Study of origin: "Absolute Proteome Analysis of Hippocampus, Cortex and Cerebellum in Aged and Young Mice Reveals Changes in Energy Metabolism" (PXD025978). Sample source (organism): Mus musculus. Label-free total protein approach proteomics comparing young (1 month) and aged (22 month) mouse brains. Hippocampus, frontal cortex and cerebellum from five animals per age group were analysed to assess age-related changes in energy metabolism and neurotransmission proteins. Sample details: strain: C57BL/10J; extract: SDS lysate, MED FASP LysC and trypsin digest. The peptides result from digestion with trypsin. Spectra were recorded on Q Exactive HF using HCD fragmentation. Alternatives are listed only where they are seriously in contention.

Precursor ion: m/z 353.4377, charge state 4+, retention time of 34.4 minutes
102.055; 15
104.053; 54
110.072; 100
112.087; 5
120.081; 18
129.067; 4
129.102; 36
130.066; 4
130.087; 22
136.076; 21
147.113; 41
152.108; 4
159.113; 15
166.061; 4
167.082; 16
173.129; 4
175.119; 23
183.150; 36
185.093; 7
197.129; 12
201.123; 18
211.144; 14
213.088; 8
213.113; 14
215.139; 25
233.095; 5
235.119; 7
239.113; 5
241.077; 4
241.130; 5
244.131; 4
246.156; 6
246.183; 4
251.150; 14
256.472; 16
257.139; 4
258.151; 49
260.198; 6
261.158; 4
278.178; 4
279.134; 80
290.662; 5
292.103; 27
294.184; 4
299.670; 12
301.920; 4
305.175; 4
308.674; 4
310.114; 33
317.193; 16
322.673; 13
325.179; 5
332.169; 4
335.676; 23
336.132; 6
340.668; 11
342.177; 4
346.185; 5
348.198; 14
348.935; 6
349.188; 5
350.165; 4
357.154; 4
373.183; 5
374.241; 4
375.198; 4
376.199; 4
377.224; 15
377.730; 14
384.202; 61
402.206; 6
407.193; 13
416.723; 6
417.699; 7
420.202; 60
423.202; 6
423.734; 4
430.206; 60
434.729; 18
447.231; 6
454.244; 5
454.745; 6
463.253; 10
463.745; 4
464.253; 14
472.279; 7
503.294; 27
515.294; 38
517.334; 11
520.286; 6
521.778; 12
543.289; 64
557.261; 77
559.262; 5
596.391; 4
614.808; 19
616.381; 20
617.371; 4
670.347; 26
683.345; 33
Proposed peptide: TRDGLTPLHCAAR
Confidence in the match: 99%
Other possibilities: n/a
Mods: none; Monoisotopic mass: 1409.7198 Da; Explained intensity: 50%; Source protein: Ankyrin-2 (Ank2, Q8C8R3); Taxon: Mus musculus; Measured neutral mass: 1409.722 Da
Annotation: 110.07 is immonium H, 112.09 is immonium R-17, 175.12 is y(1), 183.15 is internal PL-28, 197.13 is internal LT-18, 211.14 is internal PL, 215.14 is internal LT, 241.08 is internal HC, 241.13 is b(2)-17, 246.16 is y(2), 251.15 is internal LH, 256.47 is y(7)^3, 279.13 is y(5)^2, 317.19 is y(3), 322.67 is b(6)^2, 335.68 is y(6)^2, 348.94 is prec-18^4, 349.19 is prec-18^4+i, 373.18 is b(3), 384.20 is y(7)^2, 420.20 is y(4), 430.21 is b(4), 434.73 is y(8)^2, 515.29 is a(5), 543.29 is b(5), 557.26 is y(5), 670.35 is y(6)